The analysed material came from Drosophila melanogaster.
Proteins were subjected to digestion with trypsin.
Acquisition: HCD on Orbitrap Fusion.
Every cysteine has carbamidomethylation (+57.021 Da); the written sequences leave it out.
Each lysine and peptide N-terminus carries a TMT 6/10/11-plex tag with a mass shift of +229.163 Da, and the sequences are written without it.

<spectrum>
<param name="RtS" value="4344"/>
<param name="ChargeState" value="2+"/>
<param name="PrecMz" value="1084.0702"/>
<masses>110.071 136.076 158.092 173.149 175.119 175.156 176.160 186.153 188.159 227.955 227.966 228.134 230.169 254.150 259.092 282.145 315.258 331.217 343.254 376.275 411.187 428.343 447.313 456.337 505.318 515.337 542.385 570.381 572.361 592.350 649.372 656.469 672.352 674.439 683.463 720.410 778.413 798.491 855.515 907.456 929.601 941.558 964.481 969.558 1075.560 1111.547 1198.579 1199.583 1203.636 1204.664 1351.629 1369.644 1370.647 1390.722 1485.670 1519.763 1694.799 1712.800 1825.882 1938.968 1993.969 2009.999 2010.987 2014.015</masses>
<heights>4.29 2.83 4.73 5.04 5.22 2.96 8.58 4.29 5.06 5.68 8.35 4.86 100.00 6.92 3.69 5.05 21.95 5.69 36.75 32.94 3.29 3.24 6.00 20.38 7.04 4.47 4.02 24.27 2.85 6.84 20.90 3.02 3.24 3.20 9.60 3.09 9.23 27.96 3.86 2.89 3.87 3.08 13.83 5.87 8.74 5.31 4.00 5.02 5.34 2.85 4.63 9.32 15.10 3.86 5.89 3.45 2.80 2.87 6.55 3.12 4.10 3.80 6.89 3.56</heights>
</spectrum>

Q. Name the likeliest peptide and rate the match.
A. ILNLDGNSFGEEGSEK, 99%

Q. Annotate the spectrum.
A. 228.134 int. LN; 230.169 whole tag; 259.092 int. EE; 315.258 a1; 343.254 b1; 376.275 y1; 428.343 a2; 456.337 b2; 505.318 y2; 542.385 a3; 570.381 b3; 592.350 y3; 649.372 y4; 683.463 b4; 778.413 y5; 798.491 b5; 855.515 b6; 907.456 y6; 941.558 a7; 964.481 y7; 969.558 b7; 1075.560 parent-17^2+; 1111.547 y8; 1198.579 y9; 1199.583 y9 isotope; 1351.629 y11-18; 1369.644 y11; 1370.647 y11 isotope

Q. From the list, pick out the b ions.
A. b1, b2, b3, b4, b5, b6 and b7.

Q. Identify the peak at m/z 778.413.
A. The ion at m/z 778.413 is y5, corresponding to the last 5 residues (EGSEK), charge 1+.

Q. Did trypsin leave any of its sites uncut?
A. Missed sites: 0.

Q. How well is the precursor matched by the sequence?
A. The m/z should be 1084.0678 in theory, so the error is +2.2 ppm.